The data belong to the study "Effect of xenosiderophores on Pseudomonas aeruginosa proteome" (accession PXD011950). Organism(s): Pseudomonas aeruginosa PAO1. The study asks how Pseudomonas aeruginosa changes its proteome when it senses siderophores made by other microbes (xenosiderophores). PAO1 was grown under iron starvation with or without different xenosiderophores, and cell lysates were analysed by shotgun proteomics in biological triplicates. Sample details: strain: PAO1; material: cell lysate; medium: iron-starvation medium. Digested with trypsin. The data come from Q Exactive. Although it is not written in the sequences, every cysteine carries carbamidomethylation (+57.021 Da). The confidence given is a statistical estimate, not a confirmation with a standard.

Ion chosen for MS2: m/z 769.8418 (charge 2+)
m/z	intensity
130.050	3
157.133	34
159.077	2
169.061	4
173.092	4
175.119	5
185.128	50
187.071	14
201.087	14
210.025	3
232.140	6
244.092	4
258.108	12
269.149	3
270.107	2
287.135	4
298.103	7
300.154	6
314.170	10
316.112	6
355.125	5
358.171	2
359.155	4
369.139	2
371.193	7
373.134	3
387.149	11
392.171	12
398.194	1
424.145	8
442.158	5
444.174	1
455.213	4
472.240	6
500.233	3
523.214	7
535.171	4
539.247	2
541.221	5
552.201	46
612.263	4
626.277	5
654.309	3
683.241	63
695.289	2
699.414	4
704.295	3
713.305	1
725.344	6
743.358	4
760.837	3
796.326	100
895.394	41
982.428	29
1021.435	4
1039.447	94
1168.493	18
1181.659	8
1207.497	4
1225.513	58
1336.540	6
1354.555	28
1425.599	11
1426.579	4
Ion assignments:
175.119	y1
232.140	y2
392.171	y3
552.201	y4
683.241	y5
796.326	y6
895.394	y7
982.428	y8
1039.447	y9
1168.493	y10
1225.513	y11
1354.555	y12
1425.599	y13
713.305	y13(2+)
185.128	b2
314.170	b3
371.193	b4
500.233	b5
743.358	b8
535.171	y4-17
1021.435	y9-18
1207.497	y11-18
1336.540	y12-18
704.295	y13-18(2+)
539.247	b6-18
626.277	b7-18
725.344	b8-18
157.133	a2
472.240	a5
760.837	precursor-18(2+)
169.061	internal EG-18
173.092	internal AE-28
187.071	internal EG
201.087	internal AE
244.092	internal GEG
258.108	internal AEG
298.103	internal EGE-18
316.112	internal EGE
373.134	internal EGEG
387.149	internal AEGE
Hits:
* IAEGEGSVLMCCGR | very high
Modifications: only the fixed ones; Elemental formula: C60H103N19O22S3; Calculated monoisotopic mass: 1537.6687 Da; Error: +0.2 ppm; Intensity explained: 89%; Cleavages seen: 13 of 13; From protein: PvdL (pvdL, Q9I157); Position in protein: 360-373; Protein's organism: Pseudomonas aeruginosa; Stretches of unproven order: none
Probable co-eluting peptide: SAQAPSGQLPVQISR [z=2] - b2 159.077, b3 287.135, b4 358.171, y6 699.414, y11 1181.659